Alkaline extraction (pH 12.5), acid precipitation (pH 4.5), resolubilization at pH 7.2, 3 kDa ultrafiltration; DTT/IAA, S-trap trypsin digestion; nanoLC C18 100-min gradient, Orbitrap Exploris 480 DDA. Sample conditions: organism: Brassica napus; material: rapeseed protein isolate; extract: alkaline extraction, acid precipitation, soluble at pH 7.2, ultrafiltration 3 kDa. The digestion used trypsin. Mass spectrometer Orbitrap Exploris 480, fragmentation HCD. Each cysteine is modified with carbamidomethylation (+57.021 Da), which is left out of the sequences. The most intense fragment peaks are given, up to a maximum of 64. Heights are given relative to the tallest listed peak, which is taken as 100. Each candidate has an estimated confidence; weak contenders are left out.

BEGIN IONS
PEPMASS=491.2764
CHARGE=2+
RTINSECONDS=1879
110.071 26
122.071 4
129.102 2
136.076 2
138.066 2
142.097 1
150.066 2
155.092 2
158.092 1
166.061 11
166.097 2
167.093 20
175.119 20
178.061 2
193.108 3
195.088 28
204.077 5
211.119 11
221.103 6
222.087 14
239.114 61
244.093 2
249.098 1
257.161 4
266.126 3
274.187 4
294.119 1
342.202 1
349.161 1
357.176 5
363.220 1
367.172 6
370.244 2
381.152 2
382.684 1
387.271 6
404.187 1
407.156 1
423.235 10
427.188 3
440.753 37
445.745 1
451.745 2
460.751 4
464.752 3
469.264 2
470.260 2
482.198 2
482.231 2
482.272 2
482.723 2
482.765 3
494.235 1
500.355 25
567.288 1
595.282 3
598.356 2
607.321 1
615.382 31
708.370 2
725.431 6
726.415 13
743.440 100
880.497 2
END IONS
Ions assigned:
mz,ion
110.071,Imm-H
158.092,y1-NH3
175.119,y1
211.119,a2
221.103,b2-H2O
239.114,b2
244.093,internal QD
257.161,y2-NH3
266.126,internal HQ
274.187,y2
342.202,internal DII
349.161,b3-H2O
357.176,internal QDI
363.220,y6-H2O^2
367.172,b3
370.244,y3-NH3
381.152,internal HQD
387.271,y3
440.753,y7^2
470.260,internal QDII
482.198,b4
482.272,prec-H2O^2
482.765,prec-NH3^2
494.235,internal HQDI
500.355,y4
567.288,a5
595.282,b5
598.356,y5-NH3
615.382,y5
708.370,b6
725.431,y6-H2O
726.415,y6-NH3
743.440,y6
880.497,y7
Likeliest peptide: THQDIIVR
How sure: 99%
PTMs: none; Elemental formula: C42H72N14O13; Calculated monoisotopic mass: 980.5403 Da; Precursor error: -2.1 ppm